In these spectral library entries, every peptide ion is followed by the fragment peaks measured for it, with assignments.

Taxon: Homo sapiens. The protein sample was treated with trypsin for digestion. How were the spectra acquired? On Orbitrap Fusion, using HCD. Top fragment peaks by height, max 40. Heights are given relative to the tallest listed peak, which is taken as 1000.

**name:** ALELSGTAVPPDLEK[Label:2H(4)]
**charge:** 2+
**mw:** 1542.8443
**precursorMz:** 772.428
mass/charge	INTENSITY	label
120.08	85
126.01	29
129.10	48
136.08	94
143.24	33
143.32	43
143.38	36
143.48	40
157.13	129	a2
159.09	57
159.11	44
173.13	45
173.46	96
175.12	45
185.13	115	b2
187.11	34
210.02	226
246.08	34
292.39	45
314.17	156	b3
357.13	40
435.27	83
541.26	48
570.28	60
605.34	62	y5
701.39	131
702.40	1000	y6
797.35	42
801.47	123	y7
832.46	52
861.43	46
1030.57	119	y10
1036.52	42
1039.49	72
1108.48	84
1117.60	125	y11
Assignment confidence: confident, 99%